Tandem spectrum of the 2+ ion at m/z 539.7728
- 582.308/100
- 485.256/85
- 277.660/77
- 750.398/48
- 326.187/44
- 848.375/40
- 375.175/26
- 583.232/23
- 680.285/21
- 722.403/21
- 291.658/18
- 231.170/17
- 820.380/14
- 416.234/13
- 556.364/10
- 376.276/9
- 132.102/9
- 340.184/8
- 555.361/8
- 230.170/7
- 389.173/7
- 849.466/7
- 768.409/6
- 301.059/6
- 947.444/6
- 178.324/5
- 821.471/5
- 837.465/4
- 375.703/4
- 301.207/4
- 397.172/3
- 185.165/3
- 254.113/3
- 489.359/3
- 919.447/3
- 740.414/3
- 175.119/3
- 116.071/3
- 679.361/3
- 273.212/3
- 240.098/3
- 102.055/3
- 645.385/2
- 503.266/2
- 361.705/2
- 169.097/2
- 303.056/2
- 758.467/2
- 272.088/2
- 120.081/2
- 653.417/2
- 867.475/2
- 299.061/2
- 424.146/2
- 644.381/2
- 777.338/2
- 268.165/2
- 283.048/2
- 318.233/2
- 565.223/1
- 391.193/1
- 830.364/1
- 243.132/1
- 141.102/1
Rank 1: (tmt)-ADS(ph)PPAVI
ID confidence: very strong, 99%
PTMs: a TMT 6/10/11-plex tag on the N-terminus and phosphorylation on S3
Mass error: +0.0 ppm
Intensity explained: 57%
Backbone bonds with an ion: 7 of 7
Taxon: Mus musculus
Order taken from the database: none
Peaks accounted for: y1 (132.102), int PA-CO (141.102), int PA (169.097), cleaved tag (230.170), y2 (231.170), int PAV (268.165), a1 (273.212), b1 (301.207), b2 (416.234), b3-H3PO4 (485.256), b3-H2O (565.223), b4-H3PO4 (582.308), b3 (583.232), b5-H3PO4 (679.361), b4 (680.285), b6-H3PO4 (750.398), b5 (777.338), a6 (820.380), b6-H2O (830.364), b6 (848.375), b7-H3PO4 (849.466), a7 (919.447), b7 (947.444)

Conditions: The sample material stems from Mus musculus. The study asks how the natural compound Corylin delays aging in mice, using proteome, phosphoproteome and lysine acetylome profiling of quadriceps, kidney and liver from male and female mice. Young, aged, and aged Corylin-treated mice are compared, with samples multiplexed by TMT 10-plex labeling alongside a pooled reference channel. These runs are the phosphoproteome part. Sample details: strain: C57BL/6J; material: quadriceps muscle; extract: TiO2 phosphopeptide enrichment (acetyl-lysine flow-through); sex: male; mixed groups: young, aged, aged + Corylin, pooled reference. The digestion used trypsin. Data were collected on Orbitrap Fusion Lumos.